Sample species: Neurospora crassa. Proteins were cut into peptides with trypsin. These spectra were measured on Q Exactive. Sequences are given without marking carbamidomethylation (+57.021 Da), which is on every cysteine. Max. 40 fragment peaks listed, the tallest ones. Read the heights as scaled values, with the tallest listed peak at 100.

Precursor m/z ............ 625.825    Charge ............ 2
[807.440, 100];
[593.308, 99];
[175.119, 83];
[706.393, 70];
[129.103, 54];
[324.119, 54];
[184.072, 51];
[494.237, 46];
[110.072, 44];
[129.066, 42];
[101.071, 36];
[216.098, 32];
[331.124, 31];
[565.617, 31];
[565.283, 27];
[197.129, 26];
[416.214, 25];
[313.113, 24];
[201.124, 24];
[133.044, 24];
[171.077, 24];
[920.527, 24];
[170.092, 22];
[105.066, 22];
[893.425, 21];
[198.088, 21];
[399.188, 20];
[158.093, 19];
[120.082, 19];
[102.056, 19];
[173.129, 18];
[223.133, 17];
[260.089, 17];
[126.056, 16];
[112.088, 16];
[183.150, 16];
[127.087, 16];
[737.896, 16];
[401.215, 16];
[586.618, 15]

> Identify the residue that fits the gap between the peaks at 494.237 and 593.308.
Between the peaks lies a gap of 99.071, matching valine (V), for which the residue mass is 99.068.

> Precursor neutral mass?
It is 1249.635 Da, since (m/z − 1.00728) × 2 gives that value.

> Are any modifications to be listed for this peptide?
None to report.

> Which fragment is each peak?
mz,ion
175.119,y1+
494.237,y4+
593.308,y5+
706.393,y6+
807.440,y7+
920.527,y8+
129.066,b2+
216.098,b3+
331.124,b4+
158.093,y1-NH3+
198.088,b3-H2O+
313.113,b4-H2O+
101.071,a2+
173.129,internal VT-CO
201.124,internal VT
260.089,internal GSD
112.088,imm. R-NH3

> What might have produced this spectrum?
AGSDLTIVTMSR (99%)

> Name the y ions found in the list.
y1, y4, y5, y6, y7 and y8.

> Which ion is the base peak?
Identity of m/z 807.440: y7+ - the last 7 residues (TIVTMSR), charge 1+.

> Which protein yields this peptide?
Pyruvate dehydrogenase E1 component subunit beta (ace-3, Q1K937), residues 252 to 263.

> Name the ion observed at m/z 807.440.
The signal at m/z 807.440 corresponds to y7+, namely the last 7 residues (TIVTMSR), charge 1+.